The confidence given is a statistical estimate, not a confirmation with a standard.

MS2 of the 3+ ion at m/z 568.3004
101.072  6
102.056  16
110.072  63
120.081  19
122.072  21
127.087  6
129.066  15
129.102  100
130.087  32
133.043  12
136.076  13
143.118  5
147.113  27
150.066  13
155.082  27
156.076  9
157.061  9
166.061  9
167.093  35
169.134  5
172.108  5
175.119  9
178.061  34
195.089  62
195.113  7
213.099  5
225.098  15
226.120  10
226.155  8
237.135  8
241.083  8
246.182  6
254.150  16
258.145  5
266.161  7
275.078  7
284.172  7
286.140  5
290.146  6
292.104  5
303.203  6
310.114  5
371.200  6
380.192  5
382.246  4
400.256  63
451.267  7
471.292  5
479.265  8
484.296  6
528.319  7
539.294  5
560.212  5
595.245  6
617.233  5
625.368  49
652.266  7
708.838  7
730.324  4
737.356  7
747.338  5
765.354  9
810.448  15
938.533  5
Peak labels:
* 101.07 = Imm-Q
* 110.07 = Imm-H
* 127.09 = internal PG-CO
* 129.07 = internal GA
* 129.10 = y1-H2O
* 130.09 = y1-NH3
* 147.11 = y1
* 155.08 = internal PG
* 167.09 = a2
* 195.09 = b2
* 226.12 = internal QP
* 246.18 = y2
* 254.15 = internal PGV
* 286.14 = internal N(+0.98)GL
* 292.10 = b3-H2O
* 303.20 = y3
* 310.11 = b3
* 380.19 = internal PGAPG
* 382.25 = y4-H2O
* 400.26 = y4
* 471.29 = y5
* 479.27 = internal PGAPGV
* 528.32 = y6
* 595.25 = b6
* 625.37 = y7
* 652.27 = b7
* 737.36 = a8
* 747.34 = b8-H2O
* 765.35 = b8
* 810.45 = y9
* 938.53 = y10
Leading candidate: GHN(+0.98)GLDGLKGQPGAPGVK, probability 0.99
Modified residues: deamidation on N3; Precursor mass error: -0.3 ppm; Bond coverage: 13 of 17; Protein's organism: Homo sapiens; Neutral mass: 1701.879 Da; Stretches of unproven order: G1-H2, G4-D6, G10-Q11

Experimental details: The biological material was derived from Homo sapiens. Cell supernatant (secreted proteins) digested for bottom-up label-free proteomics; data-dependent LC-MS/MS on a Q Exactive Orbitrap; MaxQuant identification and label-free quantification. Recorded for this sample: strain: normal human dermal fibroblasts (primary); material: cell culture supernatant (secreted proteins); treatment: untreated control; method: label-free DDA, Q Exactive. The enzyme used for digestion was trypsin. The method of fragmentation was HCD.